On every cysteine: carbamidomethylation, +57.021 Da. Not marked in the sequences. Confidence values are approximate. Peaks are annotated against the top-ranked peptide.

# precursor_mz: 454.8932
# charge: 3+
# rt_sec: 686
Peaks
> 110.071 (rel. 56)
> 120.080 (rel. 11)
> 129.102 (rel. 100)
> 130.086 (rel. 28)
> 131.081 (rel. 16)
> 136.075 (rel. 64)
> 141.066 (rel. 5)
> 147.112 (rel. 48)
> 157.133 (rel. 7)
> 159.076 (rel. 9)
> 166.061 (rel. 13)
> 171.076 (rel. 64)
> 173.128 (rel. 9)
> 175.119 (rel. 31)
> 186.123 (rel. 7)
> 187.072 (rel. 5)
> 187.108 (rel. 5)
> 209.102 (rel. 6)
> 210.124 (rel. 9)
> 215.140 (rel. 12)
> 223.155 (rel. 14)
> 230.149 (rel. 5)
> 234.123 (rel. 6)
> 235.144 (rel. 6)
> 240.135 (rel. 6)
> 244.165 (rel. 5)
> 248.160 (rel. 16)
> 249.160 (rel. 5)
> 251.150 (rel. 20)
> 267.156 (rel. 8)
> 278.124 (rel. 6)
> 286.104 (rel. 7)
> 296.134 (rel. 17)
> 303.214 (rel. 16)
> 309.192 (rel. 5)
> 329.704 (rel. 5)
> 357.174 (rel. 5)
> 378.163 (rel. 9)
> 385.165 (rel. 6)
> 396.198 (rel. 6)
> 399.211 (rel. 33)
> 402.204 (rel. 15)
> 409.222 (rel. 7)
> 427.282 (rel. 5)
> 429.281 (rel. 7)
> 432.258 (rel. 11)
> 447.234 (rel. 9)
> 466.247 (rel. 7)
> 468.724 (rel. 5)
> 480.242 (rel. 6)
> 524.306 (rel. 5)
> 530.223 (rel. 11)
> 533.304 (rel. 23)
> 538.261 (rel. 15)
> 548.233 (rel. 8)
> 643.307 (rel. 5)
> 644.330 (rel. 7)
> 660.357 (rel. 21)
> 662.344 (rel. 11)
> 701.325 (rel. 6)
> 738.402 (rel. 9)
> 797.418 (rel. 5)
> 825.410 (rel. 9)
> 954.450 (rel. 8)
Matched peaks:
175.119: y1 +R
303.214: y2 +K
432.258: y3 +E
533.304: y4 +T
267.156: y4^2
662.344: y5 +E
825.410: y6 +Y
954.450: y7 +E
409.222: b4
538.261: b5 +E
701.325: b6 +Y
644.330: y5-18
468.724: y7-18^2
110.071: Imm-H
136.075: Imm-Y
Call: TAHVEYETEKR, confident
Modifications: none | Elemental formula: C58H91N17O21 | Bond coverage: 7 of 10 | Peptide ends: one end was not made by the enzyme | Residues whose order the peaks leave open: T1-V4

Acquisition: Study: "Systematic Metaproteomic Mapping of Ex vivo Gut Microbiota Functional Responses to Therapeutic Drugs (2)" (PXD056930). Proteolysis was carried out with trypsin. The spectra come from Orbitrap Exploris 480, and fragmentation was by HCD.